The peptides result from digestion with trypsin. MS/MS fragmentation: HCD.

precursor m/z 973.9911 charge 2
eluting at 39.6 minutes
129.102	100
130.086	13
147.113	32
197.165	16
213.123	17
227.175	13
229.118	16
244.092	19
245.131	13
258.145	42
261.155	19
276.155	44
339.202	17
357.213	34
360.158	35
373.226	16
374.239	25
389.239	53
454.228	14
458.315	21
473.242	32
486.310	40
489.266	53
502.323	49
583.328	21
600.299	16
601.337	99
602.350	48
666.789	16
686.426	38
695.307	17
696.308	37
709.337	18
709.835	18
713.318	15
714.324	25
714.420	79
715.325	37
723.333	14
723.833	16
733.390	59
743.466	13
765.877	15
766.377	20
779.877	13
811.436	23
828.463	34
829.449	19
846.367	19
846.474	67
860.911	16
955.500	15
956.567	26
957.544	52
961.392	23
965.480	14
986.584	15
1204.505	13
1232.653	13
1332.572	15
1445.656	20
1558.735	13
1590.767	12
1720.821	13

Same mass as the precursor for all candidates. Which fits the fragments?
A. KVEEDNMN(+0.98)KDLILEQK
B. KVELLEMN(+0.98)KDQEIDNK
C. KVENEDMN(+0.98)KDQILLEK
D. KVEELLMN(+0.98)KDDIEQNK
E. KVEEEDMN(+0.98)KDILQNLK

The answer is KVENEDMN(+0.98)KDQILLEK, option C. b and y ion matches: 10 for A, 5 for B, 20 for C, 5 for D and 7 for E.

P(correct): 99%
Peak assignments: 147.113 [y1]; 276.155 [y2]; 389.239 [y3]; 502.323 [y4]; 743.466 [y6]; 986.584 [y8]; 1232.653 [y10]; 1590.767 [y13]; 357.213 [b3]; 600.299 [b5]; 715.325 [b6]; 846.367 [b7]; 961.392 [b8]; 1204.505 [b10]; 1332.572 [b11]; 666.789 [b11++]; 1445.656 [b12]; 723.333 [b12++]; 1558.735 [b13]; 779.877 [b13++]; 129.102 [y1-H2O]; 130.086 [y1-NH3]; 258.145 [y2-H2O]; 339.202 [b3-H2O]; 454.228 [b4-NH3]; 714.324 [b12-H2O++]; 965.480 [precursor-NH3++]; 723.833 [b12++ isotope]